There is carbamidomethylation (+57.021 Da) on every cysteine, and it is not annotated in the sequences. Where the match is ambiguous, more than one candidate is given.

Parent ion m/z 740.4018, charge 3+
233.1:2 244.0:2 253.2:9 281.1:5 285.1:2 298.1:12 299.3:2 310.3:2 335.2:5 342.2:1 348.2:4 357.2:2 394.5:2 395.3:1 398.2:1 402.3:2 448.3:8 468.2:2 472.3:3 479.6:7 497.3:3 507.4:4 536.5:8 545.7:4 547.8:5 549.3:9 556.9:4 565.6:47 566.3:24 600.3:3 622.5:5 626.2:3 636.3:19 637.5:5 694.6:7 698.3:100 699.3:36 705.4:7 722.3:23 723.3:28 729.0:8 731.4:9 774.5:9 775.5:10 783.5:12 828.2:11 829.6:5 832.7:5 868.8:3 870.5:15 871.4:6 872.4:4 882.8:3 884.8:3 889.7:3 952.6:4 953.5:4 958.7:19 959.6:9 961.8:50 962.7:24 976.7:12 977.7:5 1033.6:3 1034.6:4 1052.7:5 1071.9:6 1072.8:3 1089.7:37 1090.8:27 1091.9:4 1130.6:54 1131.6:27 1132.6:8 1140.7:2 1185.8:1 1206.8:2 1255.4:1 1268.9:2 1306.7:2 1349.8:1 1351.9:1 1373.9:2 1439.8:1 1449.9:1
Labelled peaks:
y2+ +CR: 335.2
y3+ +L: 448.3
y4+ +T: 549.3
y5+ +S: 636.3
y6+ +F: 783.5
y7+ +S: 870.5
y8+ +Y: 1033.6
y9+ +P: 1130.6
y12++ +GSI: 694.6
y15++ +GPI: 828.2
y16++ +L: 884.8
y18++ +PG: 961.8
b9+: 832.7
b10+ +G: 889.7
b11+ +S: 976.7
b12+ +I: 1089.7
b14+ +PY: 1349.8
y18-H2O++: 952.6
b11-H2O+: 958.7
b12-H2O++: 536.5
b6+ or y9++: 565.6
y5+ 13C: 637.5
y7+ 13C: 871.4
b11-H2O+ 13C: 959.6
b11+ 13C: 977.7
b12+ 13C: 1090.8
y9+ 13C: 1131.6
Ranking:
* IALPGLGPIGSIPYSFSTLCR (0.99)
Formula: C102H163N25O28S
Calculated mass: 2218.1820 Da
Matched intensity: 49%
Bonds covered: 14 of 20
Stretches of unproven order: I1-L3, P4-G5, G7-I9, C20-R21

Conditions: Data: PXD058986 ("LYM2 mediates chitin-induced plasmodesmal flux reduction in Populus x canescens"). The sample is from Populus tremula x Populus alba. The study asks whether poplar LYM2 paralogs and PcLYM2-2 splice variants are made as proteins and bind chitin. Leaf protein extracts of soil-grown grey poplar were enriched on chitin magnetic beads, and the pull-downs were separated by SDS-PAGE, digested in-gel and analysed by LC-MS/MS; there is no control group. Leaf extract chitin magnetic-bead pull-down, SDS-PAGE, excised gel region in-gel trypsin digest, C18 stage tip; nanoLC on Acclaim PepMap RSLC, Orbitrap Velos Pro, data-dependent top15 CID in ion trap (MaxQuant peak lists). Proteins were subjected to digestion with trypsin. Instrument used: LTQ Orbitrap Velos. Expect fragment mass errors of up to 0.5 m/z.